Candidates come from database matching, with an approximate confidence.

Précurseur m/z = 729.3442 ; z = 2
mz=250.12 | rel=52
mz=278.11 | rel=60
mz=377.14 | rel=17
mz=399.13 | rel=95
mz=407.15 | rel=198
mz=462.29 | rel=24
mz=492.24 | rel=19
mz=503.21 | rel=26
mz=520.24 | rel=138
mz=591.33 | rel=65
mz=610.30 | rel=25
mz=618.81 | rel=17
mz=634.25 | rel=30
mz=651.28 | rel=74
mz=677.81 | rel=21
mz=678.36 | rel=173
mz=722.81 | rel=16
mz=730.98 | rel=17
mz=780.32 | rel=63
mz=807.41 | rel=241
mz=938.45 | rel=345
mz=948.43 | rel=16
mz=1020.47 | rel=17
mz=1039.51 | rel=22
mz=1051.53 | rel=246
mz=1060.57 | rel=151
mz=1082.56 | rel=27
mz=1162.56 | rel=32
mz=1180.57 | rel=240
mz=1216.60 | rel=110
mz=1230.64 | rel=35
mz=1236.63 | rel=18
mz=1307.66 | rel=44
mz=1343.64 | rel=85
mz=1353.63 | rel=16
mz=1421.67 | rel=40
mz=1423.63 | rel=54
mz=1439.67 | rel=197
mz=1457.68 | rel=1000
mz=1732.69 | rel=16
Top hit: NYELMESEK(+86.04)TK
Probability correct: 90%
Alternatives: none found
Elemental formula: C62H100N14O24S | Mass error: -1.2 ppm | Matched intensity: 76% | Backbone bonds with an ion: 8 of 10 | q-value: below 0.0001 | Protein: Erlin-2 (Erlin2, Q8BFZ9) | Organism: Mus musculus | Measured neutral mass: 1456.674 Da | Order not shown by the fragments: K9-K11
Peak identities: 250.12 -> a2, 278.11 -> b2, 407.15 -> b3, 462.29 -> y3, 492.24 -> a4, 503.21 -> b4-17, 520.24 -> b4, 591.33 -> y4, 634.25 -> b5-17, 651.28 -> b5, 678.36 -> y5, 780.32 -> b6, 807.41 -> y6, 938.45 -> y7, 1051.53 -> y8, 1162.56 -> y9-18, 1180.57 -> y9, 1343.64 -> y10, 1457.68 -> prec

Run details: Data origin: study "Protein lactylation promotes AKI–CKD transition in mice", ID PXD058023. The sample derives from Mus musculus. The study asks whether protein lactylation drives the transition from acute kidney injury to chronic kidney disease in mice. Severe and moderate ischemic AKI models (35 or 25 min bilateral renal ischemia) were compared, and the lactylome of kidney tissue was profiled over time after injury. The sample: material: kidney. Protein digestion was performed with trypsin. Spectrometer: timsTOF Pro. Peaks come from MaxQuant's processed lists, in which most multiply charged fragments are given as 1+.